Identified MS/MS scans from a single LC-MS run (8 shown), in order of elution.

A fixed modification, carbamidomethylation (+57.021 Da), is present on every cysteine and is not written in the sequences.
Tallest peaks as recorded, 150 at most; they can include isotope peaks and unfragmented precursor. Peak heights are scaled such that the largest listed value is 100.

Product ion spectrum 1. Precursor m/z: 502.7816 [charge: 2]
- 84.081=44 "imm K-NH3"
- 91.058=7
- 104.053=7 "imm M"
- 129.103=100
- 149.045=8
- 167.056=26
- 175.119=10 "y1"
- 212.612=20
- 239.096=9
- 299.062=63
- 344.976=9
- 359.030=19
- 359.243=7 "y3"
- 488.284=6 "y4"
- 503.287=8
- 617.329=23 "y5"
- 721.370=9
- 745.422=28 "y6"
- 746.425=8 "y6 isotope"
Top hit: MKKEELAR
Certainty: secure
Bond coverage: 5 of 7
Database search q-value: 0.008
Order not fixed by the main ion series: M1-K2, L6-A7

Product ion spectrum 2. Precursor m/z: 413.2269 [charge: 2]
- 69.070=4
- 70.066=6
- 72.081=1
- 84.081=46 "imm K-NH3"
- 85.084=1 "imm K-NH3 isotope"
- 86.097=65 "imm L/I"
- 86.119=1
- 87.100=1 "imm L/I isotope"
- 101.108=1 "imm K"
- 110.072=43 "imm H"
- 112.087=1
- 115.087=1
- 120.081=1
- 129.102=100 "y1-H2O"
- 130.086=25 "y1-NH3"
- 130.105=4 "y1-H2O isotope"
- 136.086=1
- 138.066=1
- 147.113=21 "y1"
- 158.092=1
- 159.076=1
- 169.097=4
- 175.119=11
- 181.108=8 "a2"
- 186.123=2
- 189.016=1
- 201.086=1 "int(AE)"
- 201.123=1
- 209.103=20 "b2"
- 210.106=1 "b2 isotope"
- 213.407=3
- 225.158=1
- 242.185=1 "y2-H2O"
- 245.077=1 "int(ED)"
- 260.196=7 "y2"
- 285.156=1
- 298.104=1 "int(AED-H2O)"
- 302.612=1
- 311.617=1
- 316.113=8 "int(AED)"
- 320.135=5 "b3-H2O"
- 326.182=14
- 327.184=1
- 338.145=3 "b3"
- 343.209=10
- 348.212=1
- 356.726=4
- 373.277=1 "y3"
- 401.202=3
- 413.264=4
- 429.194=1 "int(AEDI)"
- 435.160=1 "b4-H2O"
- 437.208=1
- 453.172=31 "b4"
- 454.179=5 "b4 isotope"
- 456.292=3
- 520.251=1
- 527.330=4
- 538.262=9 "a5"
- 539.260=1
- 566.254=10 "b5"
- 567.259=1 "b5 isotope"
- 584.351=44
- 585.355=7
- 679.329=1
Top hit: HAEDIIK
Certainty: secure
Bond coverage: 5 of 6
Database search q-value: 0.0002
Order not fixed by the main ion series: H1-A2

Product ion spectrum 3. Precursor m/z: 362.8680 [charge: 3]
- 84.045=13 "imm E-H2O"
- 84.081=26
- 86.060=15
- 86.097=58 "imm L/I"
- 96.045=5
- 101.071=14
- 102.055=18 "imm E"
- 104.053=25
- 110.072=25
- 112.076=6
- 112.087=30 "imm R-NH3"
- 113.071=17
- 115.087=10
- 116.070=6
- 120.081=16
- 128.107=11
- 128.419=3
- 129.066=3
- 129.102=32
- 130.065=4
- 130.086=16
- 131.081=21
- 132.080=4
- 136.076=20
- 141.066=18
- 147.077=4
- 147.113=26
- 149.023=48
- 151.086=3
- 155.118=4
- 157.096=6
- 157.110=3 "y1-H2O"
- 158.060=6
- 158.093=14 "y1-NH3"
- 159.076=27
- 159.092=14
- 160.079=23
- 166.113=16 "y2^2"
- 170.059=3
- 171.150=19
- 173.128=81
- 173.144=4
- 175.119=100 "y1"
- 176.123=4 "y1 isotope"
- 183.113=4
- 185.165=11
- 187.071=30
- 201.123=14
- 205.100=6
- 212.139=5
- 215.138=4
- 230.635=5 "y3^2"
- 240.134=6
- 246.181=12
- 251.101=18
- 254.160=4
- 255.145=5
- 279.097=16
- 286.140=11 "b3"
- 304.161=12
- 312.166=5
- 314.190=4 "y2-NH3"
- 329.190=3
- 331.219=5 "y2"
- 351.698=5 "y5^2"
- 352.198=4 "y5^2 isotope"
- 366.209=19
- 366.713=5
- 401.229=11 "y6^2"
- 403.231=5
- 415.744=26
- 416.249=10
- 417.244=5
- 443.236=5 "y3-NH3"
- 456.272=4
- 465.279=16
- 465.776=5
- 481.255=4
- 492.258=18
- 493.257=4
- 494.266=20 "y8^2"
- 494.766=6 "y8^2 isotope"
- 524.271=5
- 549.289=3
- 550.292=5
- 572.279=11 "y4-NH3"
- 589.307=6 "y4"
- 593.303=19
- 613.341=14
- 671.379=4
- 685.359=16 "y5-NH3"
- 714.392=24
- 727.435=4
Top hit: VADVLEERR
Certainty: secure
Bond coverage: 7 of 8
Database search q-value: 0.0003
Order not fixed by the main ion series: A2-D3

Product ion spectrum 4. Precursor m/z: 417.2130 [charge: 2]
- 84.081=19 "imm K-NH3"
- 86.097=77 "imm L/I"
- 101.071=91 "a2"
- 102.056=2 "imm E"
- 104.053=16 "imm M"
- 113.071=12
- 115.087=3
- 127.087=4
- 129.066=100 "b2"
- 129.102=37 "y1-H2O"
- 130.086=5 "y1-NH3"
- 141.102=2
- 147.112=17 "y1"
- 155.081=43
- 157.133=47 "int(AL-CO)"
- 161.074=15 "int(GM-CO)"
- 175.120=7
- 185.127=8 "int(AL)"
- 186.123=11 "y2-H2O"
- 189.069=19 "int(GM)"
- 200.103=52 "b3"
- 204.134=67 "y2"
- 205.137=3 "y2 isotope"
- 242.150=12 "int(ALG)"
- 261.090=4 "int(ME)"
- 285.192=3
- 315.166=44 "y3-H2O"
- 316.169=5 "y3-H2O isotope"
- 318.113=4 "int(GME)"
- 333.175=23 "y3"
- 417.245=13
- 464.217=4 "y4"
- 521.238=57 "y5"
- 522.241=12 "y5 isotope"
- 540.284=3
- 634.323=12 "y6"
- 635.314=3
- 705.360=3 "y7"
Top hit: GAALGMEGK
Certainty: secure
Bond coverage: 7 of 8
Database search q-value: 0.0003
Order not fixed by the main ion series: G1-A2

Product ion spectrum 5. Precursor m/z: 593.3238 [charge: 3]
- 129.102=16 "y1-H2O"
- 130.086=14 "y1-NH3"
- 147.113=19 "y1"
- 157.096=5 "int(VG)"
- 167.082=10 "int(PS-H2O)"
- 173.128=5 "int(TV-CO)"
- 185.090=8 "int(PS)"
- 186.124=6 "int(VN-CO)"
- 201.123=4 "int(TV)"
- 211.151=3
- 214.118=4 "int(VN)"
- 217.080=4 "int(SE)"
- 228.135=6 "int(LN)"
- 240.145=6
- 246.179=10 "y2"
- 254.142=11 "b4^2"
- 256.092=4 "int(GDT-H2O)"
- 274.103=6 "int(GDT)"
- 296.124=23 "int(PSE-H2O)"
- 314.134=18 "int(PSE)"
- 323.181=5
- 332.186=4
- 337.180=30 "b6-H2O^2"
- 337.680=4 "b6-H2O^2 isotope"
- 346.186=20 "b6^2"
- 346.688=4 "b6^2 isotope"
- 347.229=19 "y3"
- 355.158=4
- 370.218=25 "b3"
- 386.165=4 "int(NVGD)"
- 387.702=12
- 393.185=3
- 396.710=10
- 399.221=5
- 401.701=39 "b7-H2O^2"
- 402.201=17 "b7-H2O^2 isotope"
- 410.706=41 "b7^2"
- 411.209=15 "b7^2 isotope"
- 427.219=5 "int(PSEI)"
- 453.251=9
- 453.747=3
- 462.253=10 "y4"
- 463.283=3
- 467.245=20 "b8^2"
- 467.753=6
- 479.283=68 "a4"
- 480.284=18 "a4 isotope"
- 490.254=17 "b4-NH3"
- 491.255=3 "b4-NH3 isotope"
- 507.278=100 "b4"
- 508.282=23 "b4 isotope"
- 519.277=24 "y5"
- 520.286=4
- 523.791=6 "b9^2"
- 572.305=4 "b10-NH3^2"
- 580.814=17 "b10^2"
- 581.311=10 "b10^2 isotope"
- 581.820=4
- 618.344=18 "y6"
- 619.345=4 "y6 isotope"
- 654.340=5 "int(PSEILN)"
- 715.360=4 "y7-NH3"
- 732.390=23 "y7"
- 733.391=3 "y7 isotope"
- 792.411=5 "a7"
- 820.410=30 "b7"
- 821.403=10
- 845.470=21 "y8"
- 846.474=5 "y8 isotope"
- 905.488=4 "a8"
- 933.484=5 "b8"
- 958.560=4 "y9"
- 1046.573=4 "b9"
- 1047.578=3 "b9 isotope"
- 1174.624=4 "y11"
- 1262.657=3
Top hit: RVNHPSEILNVGDTVK
Certainty: secure
Bond coverage: 13 of 15
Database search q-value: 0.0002
Order not fixed by the main ion series: R1-N3

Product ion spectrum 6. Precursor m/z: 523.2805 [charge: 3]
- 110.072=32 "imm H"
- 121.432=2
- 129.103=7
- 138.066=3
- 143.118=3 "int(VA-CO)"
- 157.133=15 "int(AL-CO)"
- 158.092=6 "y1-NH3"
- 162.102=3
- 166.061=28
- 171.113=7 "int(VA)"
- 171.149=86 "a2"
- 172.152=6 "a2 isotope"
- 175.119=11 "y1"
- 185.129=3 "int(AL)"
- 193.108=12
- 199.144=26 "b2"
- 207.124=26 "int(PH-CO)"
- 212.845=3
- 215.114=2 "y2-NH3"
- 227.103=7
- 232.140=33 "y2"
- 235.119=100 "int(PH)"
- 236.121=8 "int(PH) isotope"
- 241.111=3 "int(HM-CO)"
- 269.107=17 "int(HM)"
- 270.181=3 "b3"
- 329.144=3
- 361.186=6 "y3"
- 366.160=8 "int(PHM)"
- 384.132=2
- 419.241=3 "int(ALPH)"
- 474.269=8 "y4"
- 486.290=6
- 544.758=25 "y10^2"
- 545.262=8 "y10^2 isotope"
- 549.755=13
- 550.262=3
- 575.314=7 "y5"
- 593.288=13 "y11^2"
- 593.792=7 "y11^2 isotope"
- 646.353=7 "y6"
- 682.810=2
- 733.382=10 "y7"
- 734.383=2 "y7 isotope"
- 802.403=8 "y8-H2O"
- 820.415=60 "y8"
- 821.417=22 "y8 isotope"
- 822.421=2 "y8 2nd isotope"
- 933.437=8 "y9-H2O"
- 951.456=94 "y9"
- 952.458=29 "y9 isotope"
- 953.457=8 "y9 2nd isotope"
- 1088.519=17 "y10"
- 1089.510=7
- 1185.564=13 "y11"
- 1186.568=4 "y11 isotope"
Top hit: VVALPHMSSATIEGR
Certainty: secure
Bond coverage: 13 of 14
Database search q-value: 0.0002
Order not fixed by the main ion series: none

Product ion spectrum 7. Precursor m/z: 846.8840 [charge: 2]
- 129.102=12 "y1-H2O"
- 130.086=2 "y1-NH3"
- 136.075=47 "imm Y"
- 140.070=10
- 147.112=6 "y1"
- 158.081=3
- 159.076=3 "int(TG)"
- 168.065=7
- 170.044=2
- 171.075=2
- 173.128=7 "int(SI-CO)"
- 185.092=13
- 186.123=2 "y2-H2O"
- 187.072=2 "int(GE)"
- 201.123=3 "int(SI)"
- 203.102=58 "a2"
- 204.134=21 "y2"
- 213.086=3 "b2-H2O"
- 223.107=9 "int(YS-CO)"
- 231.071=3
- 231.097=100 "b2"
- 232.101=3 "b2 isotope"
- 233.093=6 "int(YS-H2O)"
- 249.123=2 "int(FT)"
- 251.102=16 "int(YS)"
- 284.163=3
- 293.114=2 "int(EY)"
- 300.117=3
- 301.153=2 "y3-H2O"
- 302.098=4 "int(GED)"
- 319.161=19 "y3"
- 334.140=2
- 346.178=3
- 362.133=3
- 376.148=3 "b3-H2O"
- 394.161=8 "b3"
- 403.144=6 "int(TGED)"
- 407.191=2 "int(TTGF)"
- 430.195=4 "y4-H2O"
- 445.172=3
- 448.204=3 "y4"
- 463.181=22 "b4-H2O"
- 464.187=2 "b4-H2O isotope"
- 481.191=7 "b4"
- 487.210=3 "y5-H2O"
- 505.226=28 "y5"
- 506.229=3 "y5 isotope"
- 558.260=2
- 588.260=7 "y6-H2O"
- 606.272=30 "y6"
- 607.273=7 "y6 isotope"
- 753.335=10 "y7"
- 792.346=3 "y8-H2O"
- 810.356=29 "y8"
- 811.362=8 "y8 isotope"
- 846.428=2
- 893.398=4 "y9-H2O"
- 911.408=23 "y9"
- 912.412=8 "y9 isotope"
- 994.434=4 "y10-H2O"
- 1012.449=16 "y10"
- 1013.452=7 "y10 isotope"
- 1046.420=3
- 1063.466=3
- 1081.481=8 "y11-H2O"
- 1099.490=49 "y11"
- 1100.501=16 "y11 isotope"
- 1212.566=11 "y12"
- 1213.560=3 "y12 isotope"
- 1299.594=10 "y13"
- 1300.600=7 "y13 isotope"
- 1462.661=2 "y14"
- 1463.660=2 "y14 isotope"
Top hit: TEYSISTTGFTGEDGK
Certainty: secure
Bond coverage: 14 of 15
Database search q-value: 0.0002
Order not fixed by the main ion series: T1-E2

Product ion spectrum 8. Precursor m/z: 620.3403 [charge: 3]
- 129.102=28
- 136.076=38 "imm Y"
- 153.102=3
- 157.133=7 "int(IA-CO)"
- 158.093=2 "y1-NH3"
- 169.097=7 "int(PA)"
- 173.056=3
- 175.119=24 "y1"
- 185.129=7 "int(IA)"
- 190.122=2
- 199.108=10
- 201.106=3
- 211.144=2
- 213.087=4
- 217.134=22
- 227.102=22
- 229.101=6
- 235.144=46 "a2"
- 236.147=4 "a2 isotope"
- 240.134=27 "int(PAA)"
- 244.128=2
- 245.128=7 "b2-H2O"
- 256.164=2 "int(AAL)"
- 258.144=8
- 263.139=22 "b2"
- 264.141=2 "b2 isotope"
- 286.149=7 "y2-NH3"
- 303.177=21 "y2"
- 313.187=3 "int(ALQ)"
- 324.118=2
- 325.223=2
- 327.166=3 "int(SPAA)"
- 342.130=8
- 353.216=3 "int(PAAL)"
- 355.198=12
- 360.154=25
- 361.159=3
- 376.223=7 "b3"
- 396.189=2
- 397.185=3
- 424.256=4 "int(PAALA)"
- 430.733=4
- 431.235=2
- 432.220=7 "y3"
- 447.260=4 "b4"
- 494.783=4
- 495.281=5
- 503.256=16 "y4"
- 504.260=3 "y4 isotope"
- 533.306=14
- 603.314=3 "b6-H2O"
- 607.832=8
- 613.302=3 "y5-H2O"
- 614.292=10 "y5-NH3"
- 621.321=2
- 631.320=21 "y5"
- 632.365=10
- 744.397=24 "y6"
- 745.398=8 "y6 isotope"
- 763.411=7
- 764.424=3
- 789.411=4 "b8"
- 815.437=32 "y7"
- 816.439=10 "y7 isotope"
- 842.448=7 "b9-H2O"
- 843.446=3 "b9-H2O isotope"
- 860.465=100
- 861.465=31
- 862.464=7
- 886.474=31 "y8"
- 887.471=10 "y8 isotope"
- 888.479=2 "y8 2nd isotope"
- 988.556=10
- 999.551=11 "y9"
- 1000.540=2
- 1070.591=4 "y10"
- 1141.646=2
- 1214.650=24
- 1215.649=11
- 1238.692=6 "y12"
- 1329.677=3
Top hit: YVIASSPAALAALQAEQR
Certainty: secure
Bond coverage: 14 of 17
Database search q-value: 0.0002
Order not fixed by the main ion series: Y1-V2, P7-A8

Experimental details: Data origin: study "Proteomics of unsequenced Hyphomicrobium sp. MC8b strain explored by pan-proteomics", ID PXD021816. The specimen is from Hyphomicrobium sp. MC8b. Sample details: strain: MC8b; material: cells; medium: mineral minimal medium; time: exponential phase; genome: PRJEB40967. Digestion: trypsin. What were the spectra measured on? Q Exactive HF.